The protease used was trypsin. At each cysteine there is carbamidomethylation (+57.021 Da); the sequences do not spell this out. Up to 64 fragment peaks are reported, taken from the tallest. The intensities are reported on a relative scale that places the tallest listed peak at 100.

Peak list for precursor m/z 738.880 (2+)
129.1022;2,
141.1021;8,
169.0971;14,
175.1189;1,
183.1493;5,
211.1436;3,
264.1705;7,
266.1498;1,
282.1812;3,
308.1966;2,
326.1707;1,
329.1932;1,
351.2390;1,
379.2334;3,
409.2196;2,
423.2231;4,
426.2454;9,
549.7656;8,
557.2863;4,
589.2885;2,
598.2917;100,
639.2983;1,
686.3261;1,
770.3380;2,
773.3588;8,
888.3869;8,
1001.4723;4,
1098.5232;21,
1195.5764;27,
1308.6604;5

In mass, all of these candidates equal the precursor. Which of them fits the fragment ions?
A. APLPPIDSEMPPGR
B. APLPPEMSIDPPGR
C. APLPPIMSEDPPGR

A, peptide APLPPIDSEMPPGR. The b and y ions that match come to 16 for A, 12 for B and 13 for C.

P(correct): 99%
Assigned peaks: 175.12 -> y1; 329.19 -> y3; 426.25 -> y4; 557.29 -> y5; 686.33 -> y6; 773.36 -> y7; 888.39 -> y8; 1001.47 -> y9; 1098.52 -> y10; 549.77 -> y10++; 1195.58 -> y11; 598.29 -> y11++; 1308.66 -> y12; 169.10 -> b2; 282.18 -> b3; 379.23 -> b4; 409.22 -> y4-NH3; 589.29 -> y11-H2O++; 264.17 -> b3-H2O; 141.10 -> a2; 351.24 -> a4; 183.15 -> int(PL-CO); 211.14 -> int(PL); 308.20 -> int(PLP); 326.17 -> int(PID); 423.22 -> int(PPID); 639.30 -> int(PPIDSE)